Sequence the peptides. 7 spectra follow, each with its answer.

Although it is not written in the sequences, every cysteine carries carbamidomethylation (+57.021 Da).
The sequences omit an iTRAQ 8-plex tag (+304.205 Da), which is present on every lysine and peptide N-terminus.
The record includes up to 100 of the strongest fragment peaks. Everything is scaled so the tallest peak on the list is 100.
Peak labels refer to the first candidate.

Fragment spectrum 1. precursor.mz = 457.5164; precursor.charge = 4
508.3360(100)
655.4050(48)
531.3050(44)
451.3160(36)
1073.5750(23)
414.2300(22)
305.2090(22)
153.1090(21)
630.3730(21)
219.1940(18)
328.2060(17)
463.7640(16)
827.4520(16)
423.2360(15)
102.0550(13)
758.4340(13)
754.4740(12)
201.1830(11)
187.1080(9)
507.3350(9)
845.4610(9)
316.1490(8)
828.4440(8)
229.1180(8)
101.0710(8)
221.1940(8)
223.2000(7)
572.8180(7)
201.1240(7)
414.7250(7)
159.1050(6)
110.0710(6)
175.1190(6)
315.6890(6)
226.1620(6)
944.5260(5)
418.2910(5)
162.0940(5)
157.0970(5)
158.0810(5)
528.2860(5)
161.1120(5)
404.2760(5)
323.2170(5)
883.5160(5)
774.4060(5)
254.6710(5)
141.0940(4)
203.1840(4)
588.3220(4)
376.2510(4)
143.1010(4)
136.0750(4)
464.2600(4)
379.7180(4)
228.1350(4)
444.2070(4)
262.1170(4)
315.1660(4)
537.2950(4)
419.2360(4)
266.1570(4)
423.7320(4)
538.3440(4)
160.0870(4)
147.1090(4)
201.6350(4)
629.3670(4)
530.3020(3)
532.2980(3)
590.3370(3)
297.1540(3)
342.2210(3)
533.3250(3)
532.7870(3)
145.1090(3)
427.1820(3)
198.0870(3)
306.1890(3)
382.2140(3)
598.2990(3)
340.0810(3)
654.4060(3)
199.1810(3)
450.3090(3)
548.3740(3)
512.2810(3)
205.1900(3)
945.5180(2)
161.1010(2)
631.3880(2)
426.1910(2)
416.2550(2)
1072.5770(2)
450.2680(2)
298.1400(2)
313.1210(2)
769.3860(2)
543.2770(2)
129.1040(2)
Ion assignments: 508.3360 = y2+ | 655.4050 = y3+ | 531.3050 = b2+ | 451.3160 = y1+ | 1073.5750 = b7+ | 414.2300 = int VQSV | 305.2090 = cleaved tag | 630.3730 = b3+ | 328.2060 = y3++ | 827.4520 = b5-H2O+ | 102.0550 = imm. E | 758.4340 = b4+ | 754.4740 = y4+ | 187.1080 = int SV | 845.4610 = b5+ | 316.1490 = int SVQ[Deamidated] | 828.4440 = b5-NH3+ | 229.1180 = int EV | 101.0710 = imm. Q | 201.1240 = int EV-CO | 226.1620 = y1++ | 944.5260 = b6+ | 883.5160 = y5+ | 254.6710 = y2++ | 228.1350 = int VQ | 444.2070 = int EVQS | 315.1660 = int VQS | 590.3370 = y8-H2O++ | 297.1540 = int VQS-H2O | 298.1400 = int SVQ[Deamidated]-H2O
Interpretation: PEVQSVQ[Deamidated]VFGK
How sure: probable, 90%
Runners-up: none
Formula: C69[13C]14H135N19[15N]2O24
Precursor error: -1.9 ppm
Share of listed intensity explained: 59%
Backbone bonds with an ion: 9 of 10
From protein: 40S ribosomal protein S16 (PHATRDRAFT_17519, B7FPK3)
Protein positions: 2-12
Stretches of unproven order: P1-E2

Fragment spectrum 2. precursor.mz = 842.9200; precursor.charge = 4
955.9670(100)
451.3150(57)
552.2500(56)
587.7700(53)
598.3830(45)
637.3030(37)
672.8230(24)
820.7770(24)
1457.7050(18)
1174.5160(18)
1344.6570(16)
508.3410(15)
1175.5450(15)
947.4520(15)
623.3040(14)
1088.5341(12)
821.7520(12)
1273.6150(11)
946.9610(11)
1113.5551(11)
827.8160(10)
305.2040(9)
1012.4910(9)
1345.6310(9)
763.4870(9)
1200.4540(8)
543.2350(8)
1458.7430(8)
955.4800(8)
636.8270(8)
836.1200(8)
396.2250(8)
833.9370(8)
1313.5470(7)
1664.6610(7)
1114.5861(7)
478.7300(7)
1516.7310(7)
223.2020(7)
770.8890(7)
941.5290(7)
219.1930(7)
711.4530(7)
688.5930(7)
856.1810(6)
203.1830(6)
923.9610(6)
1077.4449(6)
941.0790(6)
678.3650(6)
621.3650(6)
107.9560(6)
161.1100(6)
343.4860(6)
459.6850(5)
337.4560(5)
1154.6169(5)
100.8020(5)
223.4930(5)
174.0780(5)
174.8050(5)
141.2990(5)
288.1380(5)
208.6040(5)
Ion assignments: 955.9670 = y15++ | 451.3150 = y1+ | 598.3830 = y2+ | 1457.7050 = b12+ | 1174.5160 = b9+ | 1344.6570 = b11+ | 947.4520 = y15-NH3++ | 1088.5341 = y18-H2O++ | 1273.6150 = b10+ | 946.9610 = y15-H2O++ | 1113.5551 = y7+ | 1012.4910 = y16++ | 1345.6310 = y22++ | 941.5290 = y5+ | 711.4530 = y3+ | 678.3650 = b5+
Interpretation: GGTTGYDM[Oxidation]AVALPGLQSGEEGDDDLFK selected as M+1
How sure: probable, 90%
Runners-up: none
Formula: C131[13C]14H227N35[15N]2O52S
Share of listed intensity explained: 41%
Backbone bonds with an ion: 10 of 26
Stretches of unproven order: G1-G5, Y6-A9, P13-E20, G21-D22

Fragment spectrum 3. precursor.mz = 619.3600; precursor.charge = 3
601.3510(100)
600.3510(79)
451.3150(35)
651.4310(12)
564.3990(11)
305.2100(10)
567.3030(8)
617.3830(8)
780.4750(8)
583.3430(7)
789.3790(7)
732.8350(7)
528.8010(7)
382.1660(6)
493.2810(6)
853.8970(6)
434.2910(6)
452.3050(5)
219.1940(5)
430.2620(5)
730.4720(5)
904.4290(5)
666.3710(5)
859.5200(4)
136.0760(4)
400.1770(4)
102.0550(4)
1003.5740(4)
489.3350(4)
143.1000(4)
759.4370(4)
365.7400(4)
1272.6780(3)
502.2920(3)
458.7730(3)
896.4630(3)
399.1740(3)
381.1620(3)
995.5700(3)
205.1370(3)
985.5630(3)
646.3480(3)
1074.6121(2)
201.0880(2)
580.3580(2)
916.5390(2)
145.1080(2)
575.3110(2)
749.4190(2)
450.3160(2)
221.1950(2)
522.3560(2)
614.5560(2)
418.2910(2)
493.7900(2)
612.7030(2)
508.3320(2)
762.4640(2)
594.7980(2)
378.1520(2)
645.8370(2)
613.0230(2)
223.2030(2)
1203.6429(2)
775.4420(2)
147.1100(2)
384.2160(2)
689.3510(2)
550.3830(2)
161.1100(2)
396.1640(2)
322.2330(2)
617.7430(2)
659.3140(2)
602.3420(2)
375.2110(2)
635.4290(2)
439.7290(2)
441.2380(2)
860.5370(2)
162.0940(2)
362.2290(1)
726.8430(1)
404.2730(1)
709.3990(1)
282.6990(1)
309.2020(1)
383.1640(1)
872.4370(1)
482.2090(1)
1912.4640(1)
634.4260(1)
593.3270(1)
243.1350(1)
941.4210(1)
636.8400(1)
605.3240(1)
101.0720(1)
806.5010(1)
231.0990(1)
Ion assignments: 451.3150 = y1+ | 651.4310 = y3+ | 564.3990 = y2+ | 305.2100 = cleaved tag | 617.3830 = b3+ | 780.4750 = y4+ | 434.2910 = y1-NH3+ | 730.4720 = b4+ | 859.5200 = b5+ | 102.0550 = imm. E | 1003.5740 = b7+ | 489.3350 = b2+ | 1272.6780 = b10-H2O+ | 995.5700 = y7+ | 985.5630 = b7-H2O+ | 1074.6121 = b8+ | 916.5390 = b6+ | 418.2910 = b1+ | 612.7030 = precursor-H2O+++ | 762.4640 = y4-H2O+ | 613.0230 = precursor-NH3+++ | 1203.6429 = b9+ | 101.0720 = imm. Q
Interpretation: LAQLEGSAESIK selected as M+2
How sure: secure, 99%
Runners-up: none
Formula: C67[13C]14H140N20[15N]2O26
Share of listed intensity explained: 26%
Backbone bonds with an ion: 11 of 11
From protein: AP-2 complex subunit alpha (AP1alpha, B7FY75)
Protein positions: 413-424
Stretches of unproven order: none

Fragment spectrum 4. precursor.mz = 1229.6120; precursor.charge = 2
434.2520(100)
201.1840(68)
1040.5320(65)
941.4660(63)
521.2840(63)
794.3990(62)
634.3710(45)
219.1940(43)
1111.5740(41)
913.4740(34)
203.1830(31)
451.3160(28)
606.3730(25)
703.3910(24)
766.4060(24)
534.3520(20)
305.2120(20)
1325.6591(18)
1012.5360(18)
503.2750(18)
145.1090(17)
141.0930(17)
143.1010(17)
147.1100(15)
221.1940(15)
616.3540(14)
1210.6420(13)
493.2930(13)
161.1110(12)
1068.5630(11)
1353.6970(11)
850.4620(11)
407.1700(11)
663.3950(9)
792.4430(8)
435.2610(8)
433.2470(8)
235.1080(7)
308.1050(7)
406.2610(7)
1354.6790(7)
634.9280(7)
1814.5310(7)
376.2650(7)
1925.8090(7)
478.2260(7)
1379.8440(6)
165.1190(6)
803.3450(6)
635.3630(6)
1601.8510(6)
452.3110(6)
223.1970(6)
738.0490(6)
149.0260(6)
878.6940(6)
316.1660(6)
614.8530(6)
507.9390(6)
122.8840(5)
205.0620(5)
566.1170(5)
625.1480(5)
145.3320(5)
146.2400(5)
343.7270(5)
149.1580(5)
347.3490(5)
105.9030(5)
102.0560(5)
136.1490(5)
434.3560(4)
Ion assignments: 434.2520 = b1+ | 1040.5320 = b6+ | 941.4660 = b5+ | 521.2840 = b2+ | 794.3990 = b4+ | 634.3710 = b3+ | 1111.5740 = b7+ | 913.4740 = a5+ | 451.3160 = y1+ | 606.3730 = a3+ | 766.4060 = a4+ | 534.3520 = y2-CH4SO+ | 305.2120 = cleaved tag | 1325.6591 = b9+ | 1012.5360 = a6+ | 503.2750 = b2-H2O+ | 616.3540 = b3-H2O+ | 1210.6420 = b8+ | 493.2930 = a2+ | 407.1700 = int CFV | 663.3950 = y3-CH4SO+ | 308.1050 = int CF | 406.2610 = a1+ | 102.0560 = imm. E
Interpretation: ESLCFVAVDFEEEM[Oxidation]K selected as M+1
How sure: secure, 99%
Runners-up: none
Formula: C94[13C]14H169N23[15N]2O35S2
Share of listed intensity explained: 59%
Backbone bonds with an ion: 10 of 14
Stretches of unproven order: F10-M14

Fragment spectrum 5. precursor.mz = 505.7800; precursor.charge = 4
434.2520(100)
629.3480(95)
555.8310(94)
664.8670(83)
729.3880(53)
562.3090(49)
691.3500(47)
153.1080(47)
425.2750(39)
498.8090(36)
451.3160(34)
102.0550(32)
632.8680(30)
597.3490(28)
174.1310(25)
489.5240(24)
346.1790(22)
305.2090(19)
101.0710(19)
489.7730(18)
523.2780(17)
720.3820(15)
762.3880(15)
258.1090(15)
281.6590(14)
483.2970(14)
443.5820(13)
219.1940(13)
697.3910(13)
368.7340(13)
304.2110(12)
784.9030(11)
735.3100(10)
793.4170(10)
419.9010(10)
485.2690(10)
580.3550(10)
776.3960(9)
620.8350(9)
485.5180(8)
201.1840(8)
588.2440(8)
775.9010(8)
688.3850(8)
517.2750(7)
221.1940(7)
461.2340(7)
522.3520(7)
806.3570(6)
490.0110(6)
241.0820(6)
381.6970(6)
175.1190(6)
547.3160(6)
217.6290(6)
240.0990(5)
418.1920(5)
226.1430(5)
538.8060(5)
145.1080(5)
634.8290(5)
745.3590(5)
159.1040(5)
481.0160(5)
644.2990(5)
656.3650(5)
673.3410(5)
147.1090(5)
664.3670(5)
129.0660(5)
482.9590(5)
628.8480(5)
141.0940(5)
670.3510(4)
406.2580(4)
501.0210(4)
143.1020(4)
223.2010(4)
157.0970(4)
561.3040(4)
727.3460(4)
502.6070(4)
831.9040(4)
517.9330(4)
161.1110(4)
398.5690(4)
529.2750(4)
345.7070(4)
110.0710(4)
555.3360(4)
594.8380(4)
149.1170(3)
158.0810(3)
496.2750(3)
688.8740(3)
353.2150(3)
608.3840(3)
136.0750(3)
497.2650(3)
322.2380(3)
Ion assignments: 434.2520 = b1+ | 629.3480 = y7++ | 555.8310 = y6++ | 664.8670 = y8++ | 729.3880 = y9++ | 562.3090 = b2+ | 691.3500 = b3+ | 425.2750 = y4++ | 498.8090 = y5++ | 102.0550 = imm. E | 632.8680 = y8-CH4SO++ | 597.3490 = y7-CH4SO++ | 489.5240 = precursor-CH4SO++++ | 305.2090 = cleaved tag | 101.0710 = imm. Q | 489.7730 = precursor-CH4SO++++ M+1 | 720.3820 = y9-H2O++ | 762.3880 = b4+ | 258.1090 = int QE | 443.5820 = y8+++ | 697.3910 = y9-CH4SO++ | 368.7340 = y3++ | 304.2110 = y2++ | 784.9030 = y10-NH3++ | 793.4170 = y10++ | 419.9010 = y7+++ | 620.8350 = y7-NH3++ | 175.1190 = y1+ | 547.3160 = y6-NH3++ | 240.0990 = int QE-H2O | 745.3590 = b4-NH3+ | 673.3410 = b3-H2O+ | 406.2580 = a1+ | 501.0210 = precursor-H2O++++ | 529.2750 = y10+++
Interpretation: EQEAM[Oxidation]NFLEKR selected as M+1
How sure: secure, 99%
Runners-up: none
Formula: C73[13C]14H143N23[15N]2O27S
Share of listed intensity explained: 66%
Backbone bonds with an ion: 10 of 10
From protein: Proteasome alpha 1 subunit (PHATRDRAFT_53939, B7FRJ8)
Protein positions: 169-179
Stretches of unproven order: none

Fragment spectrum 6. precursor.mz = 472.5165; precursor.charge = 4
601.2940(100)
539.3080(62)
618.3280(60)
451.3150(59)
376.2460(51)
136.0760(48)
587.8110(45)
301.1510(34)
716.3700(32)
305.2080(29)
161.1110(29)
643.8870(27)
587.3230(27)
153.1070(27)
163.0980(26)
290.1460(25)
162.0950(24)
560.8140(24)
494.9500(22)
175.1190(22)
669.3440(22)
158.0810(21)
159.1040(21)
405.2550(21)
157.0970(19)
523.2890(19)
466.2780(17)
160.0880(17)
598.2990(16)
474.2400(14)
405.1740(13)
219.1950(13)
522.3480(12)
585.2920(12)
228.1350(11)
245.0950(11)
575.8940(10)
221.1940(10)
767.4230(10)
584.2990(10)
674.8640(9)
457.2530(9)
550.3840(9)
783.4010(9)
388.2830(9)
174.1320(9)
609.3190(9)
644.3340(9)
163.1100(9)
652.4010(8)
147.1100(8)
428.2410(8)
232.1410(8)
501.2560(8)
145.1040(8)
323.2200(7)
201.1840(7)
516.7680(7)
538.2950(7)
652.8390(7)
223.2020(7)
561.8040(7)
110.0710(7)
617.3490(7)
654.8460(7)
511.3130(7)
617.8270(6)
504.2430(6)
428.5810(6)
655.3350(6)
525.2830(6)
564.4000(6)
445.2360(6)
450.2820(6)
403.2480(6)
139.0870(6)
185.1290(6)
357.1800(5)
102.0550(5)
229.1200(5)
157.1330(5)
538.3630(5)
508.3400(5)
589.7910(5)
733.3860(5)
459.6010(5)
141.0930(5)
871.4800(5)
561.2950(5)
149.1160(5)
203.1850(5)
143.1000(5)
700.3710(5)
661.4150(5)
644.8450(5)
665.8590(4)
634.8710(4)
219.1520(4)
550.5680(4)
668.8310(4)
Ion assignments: 601.2940 = y5+ | 539.3080 = b2+ | 618.3280 = y8++ | 376.2460 = b1+ | 136.0760 = imm. Y | 301.1510 = y5++ | 643.8870 = b6++ | 290.1460 = y2+ | 560.8140 = y7++ | 175.1190 = y1+ | 405.1740 = y3+ | 767.4230 = b4+ | 674.8640 = y9++ | 609.3190 = y8-H2O++ | 652.4010 = b3+ | 511.3130 = a2+ | 504.2430 = y4+ | 665.8590 = y9-H2O++ | 634.8710 = b6-H2O++
Interpretation: AYLDSKPVN[Deamidated]DR
How sure: secure, 99%
Runners-up: none
Formula: C69[13C]14H135N21[15N]2O26
Precursor error: +0.5 ppm
Share of listed intensity explained: 36%
Backbone bonds with an ion: 9 of 10
From protein: Uncharacterized protein (PTTT1_LOCUS8106, A0A8J9X3R4)
Protein positions: 23-33
Stretches of unproven order: S5-K6

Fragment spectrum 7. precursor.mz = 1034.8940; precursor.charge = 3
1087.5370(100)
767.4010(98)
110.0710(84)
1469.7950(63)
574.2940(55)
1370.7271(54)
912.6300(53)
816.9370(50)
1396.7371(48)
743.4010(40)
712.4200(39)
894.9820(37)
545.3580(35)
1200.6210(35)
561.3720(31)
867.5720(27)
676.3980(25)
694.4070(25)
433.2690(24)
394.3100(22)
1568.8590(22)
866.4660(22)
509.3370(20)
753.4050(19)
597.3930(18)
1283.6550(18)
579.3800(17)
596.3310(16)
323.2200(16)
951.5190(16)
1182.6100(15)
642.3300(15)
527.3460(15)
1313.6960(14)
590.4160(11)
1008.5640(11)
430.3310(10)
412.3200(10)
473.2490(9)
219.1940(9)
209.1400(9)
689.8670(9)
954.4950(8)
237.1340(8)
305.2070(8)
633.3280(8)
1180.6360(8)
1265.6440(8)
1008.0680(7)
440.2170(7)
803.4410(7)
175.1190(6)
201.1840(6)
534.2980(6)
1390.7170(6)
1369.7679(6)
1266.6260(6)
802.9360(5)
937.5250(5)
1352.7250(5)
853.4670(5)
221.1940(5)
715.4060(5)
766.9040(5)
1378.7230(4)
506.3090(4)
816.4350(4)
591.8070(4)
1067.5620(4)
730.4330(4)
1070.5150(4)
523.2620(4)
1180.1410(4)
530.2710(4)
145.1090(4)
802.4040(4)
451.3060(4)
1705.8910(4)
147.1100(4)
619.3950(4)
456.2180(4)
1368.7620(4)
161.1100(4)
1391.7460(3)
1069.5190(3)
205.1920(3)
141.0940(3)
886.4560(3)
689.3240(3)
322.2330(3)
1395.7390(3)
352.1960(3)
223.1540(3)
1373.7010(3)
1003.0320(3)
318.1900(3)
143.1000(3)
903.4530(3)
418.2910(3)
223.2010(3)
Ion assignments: 1087.5370 = y10+ | 767.4010 = b10++ | 110.0710 = imm. H | 1469.7950 = y14+ | 574.2940 = y5+ | 1370.7271 = y13+ | 816.9370 = b11++ | 1396.7371 = b9+ | 743.4010 = b3+ | 894.9820 = b13++ | 1200.6210 = y11+ | 433.2690 = b1+ | 1568.8590 = y15+ | 866.4660 = b12++ | 1283.6550 = b8+ | 596.3310 = b2+ | 951.5190 = b14++ | 1182.6100 = b7+ | 1313.6960 = y12+ | 1008.5640 = b15++ M+1 | 473.2490 = y4+ | 209.1400 = int HV-CO | 954.4950 = b5+ | 237.1340 = int HV | 1180.6360 = y22++ M+1 | 1265.6440 = b8-H2O+ | 1008.0680 = b15++ | 440.2170 = int PNLD | 175.1190 = y1+ | 1266.6260 = b8-NH3+ | 1352.7250 = y13-H2O+ | 853.4670 = y16++ | 715.4060 = a3+ | 1378.7230 = b9-H2O+ | 591.8070 = y11-H2O++ | 1070.5150 = y10-NH3+ | 1180.1410 = y22++ | 802.4040 = y7+ | 456.2180 = y4-NH3+ | 1069.5190 = y10-H2O+ | 886.4560 = b13-NH3++ | 689.3240 = y6+ | 352.1960 = int TLH | 903.4530 = y8+
Interpretation: QYFPNLDTLHVVGILPSTIDTPSNR selected as M+1
How sure: secure, 99%
Runners-up: none
Formula: C133[13C]7H221N36[15N]O42
Share of listed intensity explained: 62%
Backbone bonds with an ion: 19 of 24
From protein: Dihydropteridine reductase (PHATR_21181, B5Y453)
Protein positions: 244-268
Stretches of unproven order: P4-N5, L6-D7, P16-S17, P22-N24

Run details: Material from Phaeodactylum tricornutum was analysed. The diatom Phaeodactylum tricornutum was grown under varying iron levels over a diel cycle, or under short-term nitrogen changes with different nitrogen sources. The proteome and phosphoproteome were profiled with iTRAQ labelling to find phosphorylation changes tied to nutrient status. The digesting enzyme was trypsin. Acquisition instrument: LTQ Orbitrap Velos.